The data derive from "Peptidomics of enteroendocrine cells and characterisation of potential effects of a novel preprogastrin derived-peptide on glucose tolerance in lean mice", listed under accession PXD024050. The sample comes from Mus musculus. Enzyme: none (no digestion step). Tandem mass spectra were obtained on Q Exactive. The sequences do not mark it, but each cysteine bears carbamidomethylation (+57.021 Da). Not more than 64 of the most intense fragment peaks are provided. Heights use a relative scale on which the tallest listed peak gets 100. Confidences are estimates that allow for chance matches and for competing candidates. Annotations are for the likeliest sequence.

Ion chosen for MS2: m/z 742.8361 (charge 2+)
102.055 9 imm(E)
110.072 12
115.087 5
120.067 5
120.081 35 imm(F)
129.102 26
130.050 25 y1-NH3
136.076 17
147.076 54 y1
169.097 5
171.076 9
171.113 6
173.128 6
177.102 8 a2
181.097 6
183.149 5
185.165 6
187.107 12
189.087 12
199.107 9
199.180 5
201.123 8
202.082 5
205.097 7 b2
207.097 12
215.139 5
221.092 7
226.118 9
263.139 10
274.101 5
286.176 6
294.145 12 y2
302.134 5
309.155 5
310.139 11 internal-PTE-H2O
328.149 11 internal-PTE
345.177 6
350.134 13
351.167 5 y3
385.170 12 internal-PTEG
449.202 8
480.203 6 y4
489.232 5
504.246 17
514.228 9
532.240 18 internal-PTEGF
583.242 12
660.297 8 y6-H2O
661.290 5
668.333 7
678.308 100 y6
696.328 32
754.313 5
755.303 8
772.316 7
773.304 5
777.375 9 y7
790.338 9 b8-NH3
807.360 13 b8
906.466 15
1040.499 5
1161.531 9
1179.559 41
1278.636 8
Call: GFNSSTNVPTEGFQ
Match confidence: 0.99
Modifications: none; Elemental formula: C64H93N17O24; Mass error: -0.2 ppm; Intensity explained: 44%; Bonds covered: 7 of 13; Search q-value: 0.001; Taxon: Mus musculus; Measured neutral mass: 1483.658 Da